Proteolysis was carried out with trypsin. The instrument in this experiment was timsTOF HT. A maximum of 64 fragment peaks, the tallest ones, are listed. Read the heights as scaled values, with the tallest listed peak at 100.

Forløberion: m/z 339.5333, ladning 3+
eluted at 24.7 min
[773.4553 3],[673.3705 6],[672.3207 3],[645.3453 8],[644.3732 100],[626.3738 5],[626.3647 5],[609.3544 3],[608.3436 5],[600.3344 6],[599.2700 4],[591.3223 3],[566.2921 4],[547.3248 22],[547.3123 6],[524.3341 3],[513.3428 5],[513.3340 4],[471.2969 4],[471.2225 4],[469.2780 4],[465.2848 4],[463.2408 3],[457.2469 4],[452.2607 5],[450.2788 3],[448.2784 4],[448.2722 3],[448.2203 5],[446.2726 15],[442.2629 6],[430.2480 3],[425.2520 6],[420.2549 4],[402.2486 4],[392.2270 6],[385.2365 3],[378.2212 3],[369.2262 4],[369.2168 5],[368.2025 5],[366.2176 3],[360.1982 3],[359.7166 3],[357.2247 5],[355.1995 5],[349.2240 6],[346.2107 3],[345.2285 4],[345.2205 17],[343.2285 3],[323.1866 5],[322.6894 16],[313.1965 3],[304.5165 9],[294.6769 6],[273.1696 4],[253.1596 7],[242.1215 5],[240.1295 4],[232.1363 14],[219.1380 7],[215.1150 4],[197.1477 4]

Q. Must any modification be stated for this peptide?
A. No modification to report.

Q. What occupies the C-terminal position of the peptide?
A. Arginine, symbol R.

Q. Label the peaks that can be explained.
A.
232.14	y2+
345.22	y3+
446.27	y4+
547.32	y5+
644.37	y6+
322.69	y6++
215.12	y2-NH3+
626.36	y6-H2O+
378.22	y7-NH3++
452.26	b4-H2O+
345.23	a3+

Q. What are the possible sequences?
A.
1. MIKPTTIGR (99%)

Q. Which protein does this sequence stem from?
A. N-acetyltransferase domain-containing protein (NEF87_002020, A0ABY6HQE9), residues 43 to 51.

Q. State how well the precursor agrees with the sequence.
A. The computed m/z is 339.5356; the error is therefore -6.6 ppm.

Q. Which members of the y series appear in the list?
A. y2, y3, y4, y5 and y6.

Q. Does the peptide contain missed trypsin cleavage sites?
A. Missed cleavages: none.